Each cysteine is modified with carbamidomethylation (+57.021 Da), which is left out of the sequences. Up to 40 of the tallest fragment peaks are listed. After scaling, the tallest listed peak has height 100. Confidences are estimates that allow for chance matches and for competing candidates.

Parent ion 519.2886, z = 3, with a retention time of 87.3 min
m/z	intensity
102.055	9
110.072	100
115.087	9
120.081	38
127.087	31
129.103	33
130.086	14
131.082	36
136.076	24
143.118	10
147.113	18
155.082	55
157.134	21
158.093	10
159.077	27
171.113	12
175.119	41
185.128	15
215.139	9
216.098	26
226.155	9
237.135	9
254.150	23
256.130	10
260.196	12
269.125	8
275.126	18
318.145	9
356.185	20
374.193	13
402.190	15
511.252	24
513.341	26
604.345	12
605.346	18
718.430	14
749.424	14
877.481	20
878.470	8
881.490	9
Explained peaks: 110.072 [imm(H)] | 120.081 [imm(F)] | 129.103 [y1-H2O] | 130.086 [y1-NH3] | 147.113 [y1] | 216.098 [internal-ASG] | 254.150 [internal-PGV] | 256.130 [b4^2] | 260.196 [y2] | 275.126 [b2] | 356.185 [b3-H2O] | 374.193 [b3] | 511.252 [b4] | 513.341 [y5]
Top candidate: HHVHVAASGFPGVLK - highly likely, 90%
Formula: C72H110N22O17; Monoisotopic mass: 1554.8419 Da; Order taken from the database: V5-F10, P11-V13

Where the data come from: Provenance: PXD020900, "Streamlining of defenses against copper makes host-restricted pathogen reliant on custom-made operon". The material is from Bordetella bronchiseptica. Experimental condition: material: cells; medium: Stainer-Scholte medium. Protease used: trypsin. Recorded on Q Exactive.